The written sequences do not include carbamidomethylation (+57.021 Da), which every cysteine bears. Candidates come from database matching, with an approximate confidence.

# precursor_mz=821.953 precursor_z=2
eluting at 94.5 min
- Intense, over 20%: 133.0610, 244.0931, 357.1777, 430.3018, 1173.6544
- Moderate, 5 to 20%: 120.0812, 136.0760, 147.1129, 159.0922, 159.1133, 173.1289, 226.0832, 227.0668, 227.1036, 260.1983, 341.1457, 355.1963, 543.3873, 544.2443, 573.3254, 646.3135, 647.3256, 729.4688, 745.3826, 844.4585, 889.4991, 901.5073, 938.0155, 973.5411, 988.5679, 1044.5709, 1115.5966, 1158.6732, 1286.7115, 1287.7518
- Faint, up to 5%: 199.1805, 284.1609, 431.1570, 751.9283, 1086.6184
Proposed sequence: DQLISIDEWIGLLK
ID confidence: 90%
Other contenders: none found
Modified residues: none
Formula: C76H123N17O23
Share of listed intensity explained: 55%
Cleavages seen: 10 of 13
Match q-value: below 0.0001
Order not shown by the fragments: D1-Q2, D7-E8, G11-L12
Identified fragments: 147.1129 y1; 159.0922 imm. W; 226.0832 b2-H2O; 227.0668 b2-NH3; 244.0931 b2; 260.1983 y2; 357.1777 b3; 430.3018 y4; 431.1570 int. DEW; 543.3873 y5; 544.2443 int. IDEW; 729.4688 y6; 973.5411 y8; 1086.6184 y9; 1173.6544 y10

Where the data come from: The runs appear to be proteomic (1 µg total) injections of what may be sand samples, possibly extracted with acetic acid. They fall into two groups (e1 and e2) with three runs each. Digestion: trypsin. Frag. method: HCD.